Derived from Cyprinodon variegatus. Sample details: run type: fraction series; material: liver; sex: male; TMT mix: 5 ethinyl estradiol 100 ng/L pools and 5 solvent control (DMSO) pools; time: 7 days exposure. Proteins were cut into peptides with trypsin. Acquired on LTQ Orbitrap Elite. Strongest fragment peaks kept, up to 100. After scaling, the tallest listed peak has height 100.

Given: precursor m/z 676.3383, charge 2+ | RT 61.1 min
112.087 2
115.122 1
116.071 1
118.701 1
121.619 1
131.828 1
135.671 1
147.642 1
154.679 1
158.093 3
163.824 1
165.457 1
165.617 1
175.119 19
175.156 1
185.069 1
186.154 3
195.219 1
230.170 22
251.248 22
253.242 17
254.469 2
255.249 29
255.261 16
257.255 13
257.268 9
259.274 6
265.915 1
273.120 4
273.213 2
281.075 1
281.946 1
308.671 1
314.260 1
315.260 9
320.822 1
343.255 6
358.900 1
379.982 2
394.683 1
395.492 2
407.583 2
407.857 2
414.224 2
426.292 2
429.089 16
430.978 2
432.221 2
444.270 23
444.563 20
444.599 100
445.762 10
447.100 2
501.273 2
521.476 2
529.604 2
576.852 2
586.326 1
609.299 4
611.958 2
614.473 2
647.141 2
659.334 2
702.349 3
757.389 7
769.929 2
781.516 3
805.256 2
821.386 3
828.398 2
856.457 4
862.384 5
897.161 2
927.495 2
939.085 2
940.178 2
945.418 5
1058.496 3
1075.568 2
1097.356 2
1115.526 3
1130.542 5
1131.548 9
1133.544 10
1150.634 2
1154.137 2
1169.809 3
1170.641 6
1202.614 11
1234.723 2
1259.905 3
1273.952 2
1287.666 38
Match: [TMT6plex]-LM[Oxidation]C[Carbamidomethyl]GGGVAADR
Match probability: 90%
PTMs: a TMT 6/10/11-plex tag on the N-terminus, oxidation on M2 and carbamidomethylation on C3 | Chemical formula: C51[13C]4H95N16[15N]O18S2 | Precursor error: +2.5 ppm | Intensity explained: 17% | Bonds covered: 6 of 10 | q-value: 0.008 | Order not fixed by the main ion series: A8-D10
Fragment annotation: 175.119 -> y1, 432.221 -> y4, 702.349 -> y8, 862.384 -> y9, 343.255 -> b1, 821.386 -> b6, 158.093 -> y1-NH3, 273.120 -> y2-NH3, 945.418 -> y10-CH4SO, 426.292 -> b2-CH4SO, 586.326 -> b3-CH4SO, 757.389 -> b6-CH4SO, 856.457 -> b7-CH4SO, 927.495 -> b8-CH4SO, 315.260 -> a1, 112.087 -> imm R-NH3, 230.170 -> intact tag